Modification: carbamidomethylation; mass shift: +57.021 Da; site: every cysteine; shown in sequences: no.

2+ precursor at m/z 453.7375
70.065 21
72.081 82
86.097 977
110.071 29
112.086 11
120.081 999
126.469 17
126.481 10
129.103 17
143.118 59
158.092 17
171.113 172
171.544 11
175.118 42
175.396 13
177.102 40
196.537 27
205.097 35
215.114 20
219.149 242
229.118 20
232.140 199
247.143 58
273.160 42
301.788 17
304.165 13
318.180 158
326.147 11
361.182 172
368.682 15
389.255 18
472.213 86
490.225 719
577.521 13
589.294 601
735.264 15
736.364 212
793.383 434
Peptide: LGFVEEGR
Chance of being right: 99%
Could also be: none
Modifications: none
Molecular formula: C40H63N11O13
Calculated mass: 905.4607 Da
Matched intensity: 95%
Bond coverage: 7 of 7
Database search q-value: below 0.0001
From protein: N-acetyltransferase domain-containing protein (SMACR_02751, A0A8S8ZFQ5)
Protein positions: 196-203
Stretches of unproven order: none
Identified fragments: 72.081 (imm. V) | 86.097 (imm. L/I) | 112.086 (imm. R-NH3) | 120.081 (imm. F) | 143.118 (a2) | 158.092 (y1-NH3) | 171.113 (b2) | 175.118 (y1) | 177.102 (int. GF-CO) | 205.097 (int. GF) | 215.114 (y2-NH3) | 219.149 (int. FV-CO) | 229.118 (int. VE) | 232.140 (y2) | 247.143 (int. FV) | 304.165 (int. GFV) | 318.180 (b3) | 361.182 (y3) | 368.682 (y6(2+)) | 472.213 (y4-H2O) | 490.225 (y4) | 589.294 (y5) | 736.364 (y6) | 793.383 (y7)

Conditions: Sample organism: Sordaria macrospora. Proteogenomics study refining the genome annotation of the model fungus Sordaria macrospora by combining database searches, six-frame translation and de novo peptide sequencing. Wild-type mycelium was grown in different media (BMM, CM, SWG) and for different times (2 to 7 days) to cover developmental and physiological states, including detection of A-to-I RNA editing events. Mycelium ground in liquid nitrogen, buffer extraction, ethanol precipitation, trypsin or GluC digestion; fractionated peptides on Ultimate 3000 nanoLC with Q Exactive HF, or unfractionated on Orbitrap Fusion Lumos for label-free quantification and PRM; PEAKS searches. The protein sample was treated with trypsin for digestion.